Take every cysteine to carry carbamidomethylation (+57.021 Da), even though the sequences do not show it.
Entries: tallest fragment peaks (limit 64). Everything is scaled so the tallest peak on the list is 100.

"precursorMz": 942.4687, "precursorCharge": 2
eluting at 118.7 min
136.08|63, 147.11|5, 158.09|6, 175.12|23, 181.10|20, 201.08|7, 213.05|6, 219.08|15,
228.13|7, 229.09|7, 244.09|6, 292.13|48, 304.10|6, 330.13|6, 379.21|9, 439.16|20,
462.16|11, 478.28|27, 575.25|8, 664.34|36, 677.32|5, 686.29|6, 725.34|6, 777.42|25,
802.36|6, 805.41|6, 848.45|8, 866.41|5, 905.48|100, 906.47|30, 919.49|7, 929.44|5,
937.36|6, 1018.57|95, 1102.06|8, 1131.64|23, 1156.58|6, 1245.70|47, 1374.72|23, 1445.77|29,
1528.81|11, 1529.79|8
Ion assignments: y1 +R (175.12), y3 +GF (379.21), y4 +V (478.28), y6 +GE (664.34), y7 +L (777.42), y8 +A (848.45), y9 +G (905.48), y10 +L (1018.57), y11 +I (1131.64), y12 +N (1245.70), y13 +E (1374.72), y14 +A (1445.77), b2 +YQ (292.13), b3 +M[+15.9949] (439.16), y1-NH3 (158.09), y15-CH4SO (1528.81), b7-CH4SO (802.36), int. AE (201.08), int. M[+15.9949]A (219.08), int. NI (228.13), int. EN (244.09), int. M[+15.9949]AEN (462.16), Imm-Y (136.08)
First choice: YQM[+15.9949]AENILGALGEVGFR
Posterior probability: 0.99
Next best: none
Modifications: oxidation on M3; Formula: C83H130N22O26S; Theoretical neutral mass: 1882.9247 Da; Mass error: -1.0 ppm; Share of listed intensity explained: 81%; Observed mass: 1882.923 Da; Stretches of unproven order: Y1-Q2, G12-E13, G15-F16

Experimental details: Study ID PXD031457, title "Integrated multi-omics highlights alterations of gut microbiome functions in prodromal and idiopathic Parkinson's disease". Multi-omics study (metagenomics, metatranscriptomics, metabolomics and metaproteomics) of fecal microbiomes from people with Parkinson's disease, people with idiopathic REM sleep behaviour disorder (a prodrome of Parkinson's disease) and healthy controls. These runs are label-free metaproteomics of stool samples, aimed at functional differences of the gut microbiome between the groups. The sample: organism: human gut metagenome; material: feces; clinical group: idiopathic REM sleep behaviour disorder. The enzyme used for digestion was trypsin. MS/MS acquired on Q Exactive HF.